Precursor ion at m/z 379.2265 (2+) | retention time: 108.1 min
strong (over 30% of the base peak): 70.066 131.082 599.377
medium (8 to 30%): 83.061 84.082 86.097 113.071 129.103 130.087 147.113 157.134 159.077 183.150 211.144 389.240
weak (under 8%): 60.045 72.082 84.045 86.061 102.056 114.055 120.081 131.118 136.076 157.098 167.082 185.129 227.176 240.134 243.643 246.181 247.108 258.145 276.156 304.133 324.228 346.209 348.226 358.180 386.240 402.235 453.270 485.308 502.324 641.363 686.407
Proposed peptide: ASPLLEK (0.50); or ASPILEK (0.50)
Precursor neutral mass: 756.438 Da
Peak identities, taking the likeliest candidate: 60.05 (Imm-S), 70.07 (Imm-P), 84.05 (Imm-E-H2O), 84.08 (Imm-K-NH3), 86.10 (Imm-L/I), 102.06 (Imm-E), 129.10 (y1-H2O), 130.09 (y1-NH3), 131.08 (a2), 147.11 (y1), 159.08 (b2), 183.15 (int(PL-CO)), 211.14 (int(PL)), 227.18 (int(LL)), 258.15 (y2-H2O), 276.16 (y2), 324.23 (int(PLL)), 389.24 (y3), 453.27 (int(PLLE)), 502.32 (y4), 599.38 (y5), 686.41 (y6)

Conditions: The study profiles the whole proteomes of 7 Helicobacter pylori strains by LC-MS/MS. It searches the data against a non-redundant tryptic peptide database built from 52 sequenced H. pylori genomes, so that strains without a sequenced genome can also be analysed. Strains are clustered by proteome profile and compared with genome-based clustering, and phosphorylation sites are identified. Conditions of this sample: organism: Helicobacter pylori. The peptides come from proteins digested with trypsin.